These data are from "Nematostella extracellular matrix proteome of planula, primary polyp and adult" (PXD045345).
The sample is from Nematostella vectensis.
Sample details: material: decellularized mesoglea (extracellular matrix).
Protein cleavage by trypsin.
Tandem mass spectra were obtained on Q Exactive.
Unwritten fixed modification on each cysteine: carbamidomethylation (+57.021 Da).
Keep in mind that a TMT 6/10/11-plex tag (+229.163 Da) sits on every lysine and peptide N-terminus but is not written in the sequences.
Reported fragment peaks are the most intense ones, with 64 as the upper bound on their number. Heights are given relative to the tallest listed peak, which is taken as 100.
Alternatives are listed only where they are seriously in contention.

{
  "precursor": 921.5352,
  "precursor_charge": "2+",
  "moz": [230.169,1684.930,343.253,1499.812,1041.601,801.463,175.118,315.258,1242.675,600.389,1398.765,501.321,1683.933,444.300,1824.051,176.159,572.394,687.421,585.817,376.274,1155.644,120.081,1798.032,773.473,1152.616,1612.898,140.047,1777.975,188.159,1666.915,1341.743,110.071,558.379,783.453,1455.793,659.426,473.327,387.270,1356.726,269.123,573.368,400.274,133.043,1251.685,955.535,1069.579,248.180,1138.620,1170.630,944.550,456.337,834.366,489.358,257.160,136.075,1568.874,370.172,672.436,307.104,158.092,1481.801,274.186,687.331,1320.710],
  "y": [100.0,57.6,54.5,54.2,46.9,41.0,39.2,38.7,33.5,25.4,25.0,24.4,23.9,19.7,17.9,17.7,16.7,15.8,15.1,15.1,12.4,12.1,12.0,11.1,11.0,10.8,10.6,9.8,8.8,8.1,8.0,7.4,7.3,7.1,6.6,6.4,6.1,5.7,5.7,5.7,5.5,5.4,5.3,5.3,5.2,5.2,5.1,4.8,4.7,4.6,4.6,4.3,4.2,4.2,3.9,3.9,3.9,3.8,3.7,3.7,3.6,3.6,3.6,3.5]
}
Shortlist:
  ITGVSNPGNTVSVLVR (99%)
Modifications: only the fixed ones; Chemical formula: C77[13C]4H141N22[15N]O25; Error: -0.8 ppm; Explained intensity: 71%; Source protein: T-complex protein 1 subunit delta (NEMVEDRAFT_v1g176357, A7T288); Precursor neutral mass: 1841.056 Da
Marked peaks: y1 175.118, y2 274.186, y3 387.270, y5 573.368, y6 672.436, y9 944.550, y10 1041.601, y11 1155.644, y12 1242.675, y13 1341.743, y14 1398.765, y15 1499.812, b1 343.253, b2 444.300, b3 501.321, b4 600.389, b5 687.421, b6 801.463, b8 955.535, b9 1069.579, b10 1170.630, b12 1356.726, b13 1455.793, b14 1568.874, y1-NH3 158.092, y2-NH3 257.160, y11-NH3 1138.620, y15-H2O 1481.801, b6-H2O 783.453, b10-H2O 1152.616, b11-H2O 1251.685, a1 315.258, a3 473.327, a4 572.394, a5 659.426, a6 773.473, internal NPG 269.123, internal PGNT 370.172, intact tag 230.169